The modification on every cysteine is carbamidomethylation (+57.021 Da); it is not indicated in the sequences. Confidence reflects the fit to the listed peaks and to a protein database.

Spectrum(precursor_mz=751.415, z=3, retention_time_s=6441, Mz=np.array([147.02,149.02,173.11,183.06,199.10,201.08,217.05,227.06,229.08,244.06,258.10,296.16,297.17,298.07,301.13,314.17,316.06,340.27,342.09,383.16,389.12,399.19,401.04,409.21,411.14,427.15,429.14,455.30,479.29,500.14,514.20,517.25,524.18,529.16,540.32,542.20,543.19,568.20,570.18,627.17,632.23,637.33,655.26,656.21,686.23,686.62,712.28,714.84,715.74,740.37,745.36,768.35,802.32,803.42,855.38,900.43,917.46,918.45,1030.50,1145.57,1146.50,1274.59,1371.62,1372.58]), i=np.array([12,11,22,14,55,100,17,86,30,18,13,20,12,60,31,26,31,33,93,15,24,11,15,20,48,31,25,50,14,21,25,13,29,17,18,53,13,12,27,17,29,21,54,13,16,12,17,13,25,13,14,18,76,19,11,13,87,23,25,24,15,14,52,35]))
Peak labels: 147.02 is y_1 +K, 389.12 is y_3 +LE, 517.25 is y_4 +Q, 632.23 is y_5 +D, 745.36 is y_6 +L, 802.32 is y_7 +G, 917.46 is y_8 +D, 1030.50 is y_9 +I, 1145.57 is y_10 +D, 1274.59 is y_11 +E, 1371.62 is y_12 +P, 686.23 is y_12 2+, 229.08 is b_2 +DL, 316.06 is b_3 +S, 429.14 is b_4 +L, 542.20 is b_5 +L, 655.26 is b_6 +I, 768.35 is b_7 +L, 258.10 is y_2-H2O, 900.43 is y_8-NH3, 298.07 is b_3-H2O, 411.14 is b_4-H2O, 524.18 is b_5-H2O, 637.33 is b_6-H2O, 201.08 is a_2, 514.20 is a_5, 740.37 is a_7, 543.19 is b_5 isotope, 656.21 is b_6 isotope, 803.42 is y_7 isotope, 918.45 is y_8 isotope, 1146.50 is y_10 isotope, 1372.58 is y_12 isotope
Matches: {"DLSLLILLPEDIDGLDQLEK": "high, 99%"}
Mods: none
Molecular formula: C101H170N22O35
Intensity explained: 57%
Bonds covered: 17 of 19
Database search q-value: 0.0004
Measured neutral mass: 2251.223 Da
Stretches of unproven order: D1-L2, L18-E19

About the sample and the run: The protein sample was treated with trypsin for digestion. These are HCD spectra. Fragment masses are of low resolution, good to about 0.5 m/z.